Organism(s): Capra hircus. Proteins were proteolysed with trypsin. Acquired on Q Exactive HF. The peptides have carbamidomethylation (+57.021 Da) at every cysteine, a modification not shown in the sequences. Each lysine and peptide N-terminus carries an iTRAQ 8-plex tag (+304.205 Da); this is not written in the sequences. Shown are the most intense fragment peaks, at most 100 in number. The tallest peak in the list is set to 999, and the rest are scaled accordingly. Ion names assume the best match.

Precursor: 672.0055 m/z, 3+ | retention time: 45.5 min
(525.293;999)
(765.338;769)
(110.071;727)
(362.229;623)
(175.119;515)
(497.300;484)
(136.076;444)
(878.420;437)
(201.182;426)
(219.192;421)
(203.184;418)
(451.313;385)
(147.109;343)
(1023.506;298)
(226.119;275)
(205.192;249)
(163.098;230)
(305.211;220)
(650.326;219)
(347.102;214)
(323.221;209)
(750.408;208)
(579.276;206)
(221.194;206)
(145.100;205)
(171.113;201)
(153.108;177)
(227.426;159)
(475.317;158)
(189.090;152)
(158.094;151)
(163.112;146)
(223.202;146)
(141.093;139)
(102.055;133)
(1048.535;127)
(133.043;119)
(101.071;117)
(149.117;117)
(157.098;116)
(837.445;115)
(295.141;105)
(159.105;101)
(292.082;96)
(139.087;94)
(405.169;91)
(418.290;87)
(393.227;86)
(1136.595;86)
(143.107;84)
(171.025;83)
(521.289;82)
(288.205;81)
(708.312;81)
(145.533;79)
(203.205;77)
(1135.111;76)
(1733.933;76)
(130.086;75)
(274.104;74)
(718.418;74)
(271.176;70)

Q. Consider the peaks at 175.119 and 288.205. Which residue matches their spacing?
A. Observed 113.086, residue mass 113.084, matched to leucine or isoleucine (L/I).

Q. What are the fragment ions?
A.
* 175.119 = y1+ +R
* 288.205 = y2+ +I
* 579.276 = y4+ +CM
* 708.312 = y5+ +E
* 765.338 = y6+ +G
* 878.420 = y7+ +L
* 1048.535 = y9+ +GL
* 362.229 = b1+ +G
* 525.293 = b2+ +Y
* 750.408 = b4+ +PQ
* 837.445 = b5+ +S
* 1023.506 = b7+ +EG
* 1136.595 = b8+ +L
* 158.094 = y1-NH3+
* 271.176 = y2-NH3+
* 497.300 = a2+
* 171.113 = internal GL
* 226.119 = internal PQ
* 274.104 = internal SEG
* 347.102 = internal GEC
* 101.071 = Q immonium
* 102.055 = E immonium
* 133.043 = C(cam) immonium
* 136.076 = Y immonium
* 305.211 = tag ion

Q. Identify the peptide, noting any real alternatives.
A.
1. GYPQSEGLLGECMIR [almost certain]

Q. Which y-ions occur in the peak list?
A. y1, y2, y4, y5, y6, y7 and y9.

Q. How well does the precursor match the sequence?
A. The theoretical m/z is 672.0062, which gives an error of -1.0 ppm.